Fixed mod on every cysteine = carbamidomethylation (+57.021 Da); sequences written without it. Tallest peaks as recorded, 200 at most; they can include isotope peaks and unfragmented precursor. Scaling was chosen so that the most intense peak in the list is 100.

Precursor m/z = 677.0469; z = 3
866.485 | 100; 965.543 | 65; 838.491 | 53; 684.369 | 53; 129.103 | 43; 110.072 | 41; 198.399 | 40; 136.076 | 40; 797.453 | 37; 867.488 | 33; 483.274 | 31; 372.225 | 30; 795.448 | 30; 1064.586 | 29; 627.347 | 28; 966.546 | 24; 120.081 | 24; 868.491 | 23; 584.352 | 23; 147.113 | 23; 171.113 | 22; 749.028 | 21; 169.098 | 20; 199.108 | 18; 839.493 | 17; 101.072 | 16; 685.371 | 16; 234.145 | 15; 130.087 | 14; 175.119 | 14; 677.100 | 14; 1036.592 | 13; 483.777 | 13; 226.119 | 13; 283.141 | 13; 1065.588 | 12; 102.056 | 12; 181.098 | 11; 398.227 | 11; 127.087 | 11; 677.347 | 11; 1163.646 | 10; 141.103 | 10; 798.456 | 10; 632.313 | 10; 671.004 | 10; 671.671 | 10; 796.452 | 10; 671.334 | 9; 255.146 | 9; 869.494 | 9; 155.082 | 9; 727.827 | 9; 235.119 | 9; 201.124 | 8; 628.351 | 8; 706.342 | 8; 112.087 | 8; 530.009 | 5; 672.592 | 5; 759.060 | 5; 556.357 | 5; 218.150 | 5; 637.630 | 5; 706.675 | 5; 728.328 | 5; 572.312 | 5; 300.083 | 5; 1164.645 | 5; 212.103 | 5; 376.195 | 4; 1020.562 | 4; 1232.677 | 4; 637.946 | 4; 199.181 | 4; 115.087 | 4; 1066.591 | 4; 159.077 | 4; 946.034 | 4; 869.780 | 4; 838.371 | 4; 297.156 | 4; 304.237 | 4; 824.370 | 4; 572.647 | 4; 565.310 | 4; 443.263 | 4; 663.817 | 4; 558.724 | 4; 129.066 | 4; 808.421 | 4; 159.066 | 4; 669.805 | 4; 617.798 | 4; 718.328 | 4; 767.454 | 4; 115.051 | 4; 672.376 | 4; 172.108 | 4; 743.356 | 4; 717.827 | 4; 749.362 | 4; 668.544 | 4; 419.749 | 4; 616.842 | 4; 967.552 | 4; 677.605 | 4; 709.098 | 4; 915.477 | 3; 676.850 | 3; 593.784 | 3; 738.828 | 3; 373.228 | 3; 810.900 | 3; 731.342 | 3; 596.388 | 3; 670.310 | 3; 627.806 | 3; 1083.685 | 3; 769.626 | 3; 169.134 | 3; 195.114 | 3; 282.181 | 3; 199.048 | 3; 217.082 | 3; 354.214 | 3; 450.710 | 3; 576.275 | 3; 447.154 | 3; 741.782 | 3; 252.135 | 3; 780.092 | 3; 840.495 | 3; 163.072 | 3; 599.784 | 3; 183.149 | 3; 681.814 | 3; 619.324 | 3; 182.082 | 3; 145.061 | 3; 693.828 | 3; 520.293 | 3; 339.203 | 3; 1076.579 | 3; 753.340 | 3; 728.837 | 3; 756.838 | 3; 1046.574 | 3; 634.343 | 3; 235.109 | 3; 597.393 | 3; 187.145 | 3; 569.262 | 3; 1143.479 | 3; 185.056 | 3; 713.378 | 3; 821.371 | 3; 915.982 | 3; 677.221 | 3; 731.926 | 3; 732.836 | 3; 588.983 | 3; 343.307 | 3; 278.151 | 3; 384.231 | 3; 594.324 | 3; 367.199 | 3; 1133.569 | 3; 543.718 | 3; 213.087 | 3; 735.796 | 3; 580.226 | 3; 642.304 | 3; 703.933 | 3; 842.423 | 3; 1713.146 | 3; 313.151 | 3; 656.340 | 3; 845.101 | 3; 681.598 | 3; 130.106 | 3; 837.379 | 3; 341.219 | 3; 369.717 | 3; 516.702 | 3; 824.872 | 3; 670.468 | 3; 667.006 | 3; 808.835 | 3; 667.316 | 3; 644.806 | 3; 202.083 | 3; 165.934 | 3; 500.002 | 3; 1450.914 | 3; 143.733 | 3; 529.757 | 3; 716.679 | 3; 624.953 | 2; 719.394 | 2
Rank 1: LRSVGAPGGAPTPALGPSAPQK 90%
Elemental formula: C89H149N27O27
Calculated monoisotopic mass: 2028.1116 Da
Share of listed intensity explained: 59%
Protein match: NHS-like protein 3 (NHSL3, Q9P206)
Organism: Homo sapiens
Matched peaks:
immonium Q: 101.07
immonium R-NH3: 112.09
int(GG): 115.05
b2-NH3 2+: 127.09
int(GA): 129.07
y1-H2O: 129.10
y1-NH3: 130.09
y1-H2O isotope: 130.11
int(AP-CO): 141.10
y1: 147.11
int(PG): 155.08
int(SA): 159.08
int(AP): 169.10
int(LG): 171.11
int(PT-H2O): 181.10
int(PT): 199.11
int(PGG): 212.10
int(PQ): 226.12
int(PAL): 282.18
int(GAPG): 283.14
int(APQ): 297.16
int(GPSA): 313.15
int(PALG): 339.20
y3-H2O: 354.21
int(APTP): 367.20
b8 2+: 369.72
y3: 372.23
y3 isotope: 373.23
b9 2+: 398.23
y4: 443.26
y10 2+: 483.27
y10 2+ isotope: 483.78
a6: 556.36
b6: 584.35
b14 2+: 616.84
y6: 627.35
y6 isotope: 628.35
y7: 684.37
y7 isotope: 685.37
a9: 767.45
b9: 795.45
b9 isotope: 796.45
y8: 797.45
y8 isotope: 798.46
a10: 838.49
a10 isotope: 839.49
a10 2nd isotope: 840.50
b10: 866.49
b10 isotope: 867.49
b10 2nd isotope: 868.49
b10 3rd isotope: 869.49
y10: 965.54
y10 isotope: 966.55
y10 2nd isotope: 967.55
a12: 1036.59
b12-H2O: 1046.57
b12: 1064.59
b12 isotope: 1065.59
b12 2nd isotope: 1066.59
y12: 1163.65
y12 isotope: 1164.65
b14: 1232.68

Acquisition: Origin (species): Homo sapiens. Sample details: strain: HEK293; material: cells; fraction: 08. Cleaved with trypsin. Acquired with HCD fragmentation.